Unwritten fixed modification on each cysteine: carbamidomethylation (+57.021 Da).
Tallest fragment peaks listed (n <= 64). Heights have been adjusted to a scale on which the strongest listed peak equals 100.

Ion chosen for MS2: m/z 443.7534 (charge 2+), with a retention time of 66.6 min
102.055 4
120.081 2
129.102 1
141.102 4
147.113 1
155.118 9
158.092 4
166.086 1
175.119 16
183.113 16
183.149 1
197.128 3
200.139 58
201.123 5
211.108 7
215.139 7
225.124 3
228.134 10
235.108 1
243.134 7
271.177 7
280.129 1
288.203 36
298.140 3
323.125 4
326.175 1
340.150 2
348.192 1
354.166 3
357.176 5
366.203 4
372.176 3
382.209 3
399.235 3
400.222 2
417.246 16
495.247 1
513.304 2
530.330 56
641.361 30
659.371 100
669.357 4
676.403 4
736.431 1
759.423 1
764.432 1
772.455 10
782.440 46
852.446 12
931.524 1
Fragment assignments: y1 +R = 175.119, y2 +L = 288.203, y3 +E = 417.246, y4 +L = 530.330, y5 +E = 659.371, y6 +L = 772.455, b2 +NL = 228.134, b3 +E = 357.176, y1-NH3 = 158.092, y2-NH3 = 271.177, y3-H2O = 399.235, y3-NH3 = 400.222, y4-NH3 = 513.304, y5-H2O = 641.361, b2-NH3 = 211.108, b3-NH3 = 340.150, a2 = 200.139, LE-CO internal = 215.139, LE-H2O internal = 225.124, LE internal = 243.134, ELE-H2O internal = 354.166, ELE internal = 372.176, Imm-E = 102.055
Plausible peptides:
- NLELELR	99%
Modifications: none
Formula: C38H67N11O13
Theoretical neutral mass: 885.4920 Da
Precursor mass error: +0.3 ppm
Cleavages seen: 6 of 6
Observed mass: 885.492 Da

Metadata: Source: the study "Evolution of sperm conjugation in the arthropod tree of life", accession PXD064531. Experimental condition: organism: Cuerna striata; material: spermatostyles (pooled from several males); extract: SDS-PAGE gel slice, in-gel tryptic digest; fraction: gel slice 3. Enzyme: trypsin. Spectra were acquired on Orbitrap Fusion Lumos.